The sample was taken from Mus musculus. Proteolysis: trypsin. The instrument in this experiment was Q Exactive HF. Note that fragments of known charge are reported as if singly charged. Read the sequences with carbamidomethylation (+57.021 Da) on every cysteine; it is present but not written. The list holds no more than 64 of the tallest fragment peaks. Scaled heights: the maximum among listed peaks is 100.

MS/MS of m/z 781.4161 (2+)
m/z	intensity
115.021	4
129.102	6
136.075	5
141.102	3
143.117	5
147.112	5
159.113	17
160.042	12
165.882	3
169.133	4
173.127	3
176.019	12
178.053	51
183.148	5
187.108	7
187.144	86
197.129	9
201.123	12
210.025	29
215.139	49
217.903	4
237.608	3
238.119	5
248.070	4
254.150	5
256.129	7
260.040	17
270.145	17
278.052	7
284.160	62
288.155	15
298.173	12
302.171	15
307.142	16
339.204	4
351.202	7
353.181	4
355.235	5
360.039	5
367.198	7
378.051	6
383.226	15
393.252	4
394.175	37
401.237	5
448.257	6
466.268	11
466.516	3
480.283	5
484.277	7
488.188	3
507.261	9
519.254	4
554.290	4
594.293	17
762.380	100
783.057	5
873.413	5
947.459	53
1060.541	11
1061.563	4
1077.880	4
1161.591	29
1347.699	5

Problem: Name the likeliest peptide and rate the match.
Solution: TLSVTIGQPASISCK, probability 99%

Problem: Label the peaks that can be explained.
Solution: 129.102 y1-H2O; 147.112 y1; 159.113 internal-SV-CO; 173.127 internal-LS-CO; 187.108 internal-SV; 187.144 a2; 197.129 b2-H2O; 201.123 internal-LS; 215.139 b2; 238.119 internal-PAS-H2O; 248.070 internal-SC; 256.129 internal-PAS; 270.145 internal-SVT-H2O; 284.160 b3-H2O; 288.155 internal-SVT; 302.171 b3; 307.142 y2; 383.226 b4-H2O; 394.175 y3; 401.237 b4; 484.277 b5-H2O; 507.261 y4; 594.293 y5; 762.380 y7; 873.413 y8-NH3; 947.459 y9; 1060.541 y10; 1161.591 y11; 1347.699 y13

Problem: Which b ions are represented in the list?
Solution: b2, b3 and b4.